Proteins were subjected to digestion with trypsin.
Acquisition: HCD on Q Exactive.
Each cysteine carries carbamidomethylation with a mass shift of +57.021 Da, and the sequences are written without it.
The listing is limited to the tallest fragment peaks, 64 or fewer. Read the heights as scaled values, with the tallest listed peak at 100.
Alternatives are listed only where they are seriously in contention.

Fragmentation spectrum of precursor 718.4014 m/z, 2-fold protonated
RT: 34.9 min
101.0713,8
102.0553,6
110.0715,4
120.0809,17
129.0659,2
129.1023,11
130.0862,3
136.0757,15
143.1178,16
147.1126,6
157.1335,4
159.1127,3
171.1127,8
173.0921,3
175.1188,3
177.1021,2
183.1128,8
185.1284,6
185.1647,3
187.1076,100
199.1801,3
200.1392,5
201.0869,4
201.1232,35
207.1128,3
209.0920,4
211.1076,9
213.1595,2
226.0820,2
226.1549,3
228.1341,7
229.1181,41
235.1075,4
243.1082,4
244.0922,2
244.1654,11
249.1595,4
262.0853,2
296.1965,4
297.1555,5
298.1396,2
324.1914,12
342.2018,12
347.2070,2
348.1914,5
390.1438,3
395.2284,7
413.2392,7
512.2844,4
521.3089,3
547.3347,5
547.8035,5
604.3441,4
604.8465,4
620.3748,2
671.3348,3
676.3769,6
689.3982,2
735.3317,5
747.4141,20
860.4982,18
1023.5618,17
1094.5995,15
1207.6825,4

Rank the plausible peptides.
EVIAYIAERFPK 0.99

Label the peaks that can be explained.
{"229.1181": "b2", "201.1232": "a2", "747.4141": "y6", "860.4982": "y7", "120.0809": "Imm-F", "1023.5618": "y8", "1094.5995": "y9", "136.0757": "Imm-Y", "342.2018": "b3", "324.1914": "b3-H2O", "244.1654": "y2", "129.1023": "y1-H2O", "211.1076": "b2-H2O", "413.2392": "b4", "395.2284": "b4-H2O", "102.0553": "a1", "147.1126": "y1", "676.3769": "y5", "185.1284": "IA internal", "547.8035": "y9(2+)", "547.3347": "y4", "348.1914": "IAY internal", "1207.6825": "y10", "201.0869": "AE internal", "157.1335": "IA-CO internal", "235.1075": "AY internal", "604.8465": "y10(2+) 13C", "512.2844": "y8(2+)", "604.3441": "y10(2+)", "130.0862": "y1-NH3", "173.0921": "AE-CO internal", "226.1549": "y2-H2O", "185.1647": "VI-CO internal", "207.1128": "AY-CO internal", "213.1595": "VI internal"}

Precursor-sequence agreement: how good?
Against the calculated m/z of 718.4008, the error is +0.8 ppm.

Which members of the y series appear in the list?
y1, y2, y4, y5, y6, y7, y8, y9 and y10.

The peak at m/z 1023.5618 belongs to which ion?
At m/z 1023.5618 the ion is y8, which denotes the last 8 residues (YIAERFPK), charge 1+.

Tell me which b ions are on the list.
b2, b3 and b4.